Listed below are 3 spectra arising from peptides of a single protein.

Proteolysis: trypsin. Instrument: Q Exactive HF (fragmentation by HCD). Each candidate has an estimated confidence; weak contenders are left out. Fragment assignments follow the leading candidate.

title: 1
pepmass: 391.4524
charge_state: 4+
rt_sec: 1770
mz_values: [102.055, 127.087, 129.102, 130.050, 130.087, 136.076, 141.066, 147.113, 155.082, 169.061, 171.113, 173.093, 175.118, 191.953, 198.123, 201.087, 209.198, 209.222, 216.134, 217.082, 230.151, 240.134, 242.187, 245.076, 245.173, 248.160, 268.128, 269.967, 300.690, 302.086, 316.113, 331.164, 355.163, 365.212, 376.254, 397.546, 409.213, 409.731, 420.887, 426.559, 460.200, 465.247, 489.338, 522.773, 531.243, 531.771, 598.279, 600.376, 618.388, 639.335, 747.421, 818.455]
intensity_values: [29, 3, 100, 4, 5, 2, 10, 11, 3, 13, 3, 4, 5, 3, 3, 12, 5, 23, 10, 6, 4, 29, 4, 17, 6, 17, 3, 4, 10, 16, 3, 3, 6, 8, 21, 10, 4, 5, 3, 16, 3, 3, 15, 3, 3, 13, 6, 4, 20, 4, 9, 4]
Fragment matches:
147.113,y1
248.160,y2
376.254,y3
489.338,y4
245.173,y4 2+
618.388,y5
747.421,y6
818.455,y7
409.731,y7 2+
531.771,y9 2+
397.546,y10 3+
639.335,y11 2+
426.559,y11 3+
129.102,y1-H2O
130.087,y1-NH3
230.151,y2-H2O
600.376,y5-H2O
300.690,y5-H2O 2+
365.212,y6-H2O 2+
465.247,y8-H2O 2+
169.061,b2-H2O
268.128,b3-H2O
355.163,b4-H2O
598.279,b6-H2O
102.055,a1
173.093,internal EA-CO
198.123,internal SK-H2O
201.087,internal EA
216.134,internal SK
217.082,internal DE-CO
242.187,internal IK
245.076,internal DE
316.113,internal DEA
460.200,internal SKDE
Peptide matches:
#1 EGVSKDEAEEIKTK (firm, 99%)

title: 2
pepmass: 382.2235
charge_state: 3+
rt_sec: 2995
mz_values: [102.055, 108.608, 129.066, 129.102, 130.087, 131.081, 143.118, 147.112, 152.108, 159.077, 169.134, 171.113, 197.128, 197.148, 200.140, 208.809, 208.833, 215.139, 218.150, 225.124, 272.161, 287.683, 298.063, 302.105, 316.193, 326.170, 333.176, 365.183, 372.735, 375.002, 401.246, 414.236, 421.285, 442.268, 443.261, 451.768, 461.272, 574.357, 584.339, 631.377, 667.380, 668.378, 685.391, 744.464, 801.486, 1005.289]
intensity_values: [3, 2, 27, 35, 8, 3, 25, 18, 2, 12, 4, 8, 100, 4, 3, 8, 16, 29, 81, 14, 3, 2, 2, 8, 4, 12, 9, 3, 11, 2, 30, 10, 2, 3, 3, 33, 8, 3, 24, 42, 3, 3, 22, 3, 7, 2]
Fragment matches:
147.112,y1
218.150,y2
333.176,y3
461.272,y4
574.357,y5
287.683,y5 2+
631.377,y6
316.193,y6 2+
744.464,y7
372.735,y7 2+
801.486,y8
401.246,y8 2+
451.768,y9 2+
129.102,y1-H2O
130.087,y1-NH3
200.140,y2-H2O
443.261,y4-H2O
225.124,b2-H2O
326.170,b3-H2O
102.055,a1
215.139,a2
131.081,internal TG-CO
143.118,internal GL-CO
159.077,internal TG
171.113,internal GL
272.161,internal ITG
414.236,internal GLKD
Peptide matches:
#1 EITGLGLKDAK (firm, 99%)

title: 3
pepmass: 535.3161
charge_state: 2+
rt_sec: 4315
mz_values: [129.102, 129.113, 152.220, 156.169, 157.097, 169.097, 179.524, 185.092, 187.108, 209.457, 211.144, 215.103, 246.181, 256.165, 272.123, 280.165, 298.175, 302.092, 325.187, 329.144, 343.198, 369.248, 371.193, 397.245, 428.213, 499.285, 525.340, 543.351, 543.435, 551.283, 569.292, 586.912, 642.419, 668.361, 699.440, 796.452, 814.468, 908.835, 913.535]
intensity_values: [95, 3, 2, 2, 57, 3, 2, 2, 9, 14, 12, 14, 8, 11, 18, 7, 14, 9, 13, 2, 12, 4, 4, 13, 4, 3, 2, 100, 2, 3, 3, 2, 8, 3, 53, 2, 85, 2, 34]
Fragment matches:
246.181,y2
543.351,y5
642.419,y6
699.440,y7
814.468,y8
913.535,y9
157.097,b2
256.165,b3
371.193,b4
428.213,b5
525.340,y5-H2O
796.452,y8-H2O
129.102,a2
343.198,a4
185.092,internal PS
187.108,internal VD-CO
215.103,internal VD
272.123,internal VDG
280.165,internal PSI-H2O
298.175,internal PSI
397.245,internal VPSI
Peptide matches:
#1 GVVDGVPSIVK (firm, 99%)

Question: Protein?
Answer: Large ribosomal subunit protein bL12 (rplL, A0A3Q8CBH1, Liquorilactobacillus hordei).

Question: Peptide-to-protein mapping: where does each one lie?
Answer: EITGLGLKDAK (76-86), GVVDGVPSIVK (87-97), EGVSKDEAEEIKTK (98-111).

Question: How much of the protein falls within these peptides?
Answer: They cover 36 of 122 residues (30%).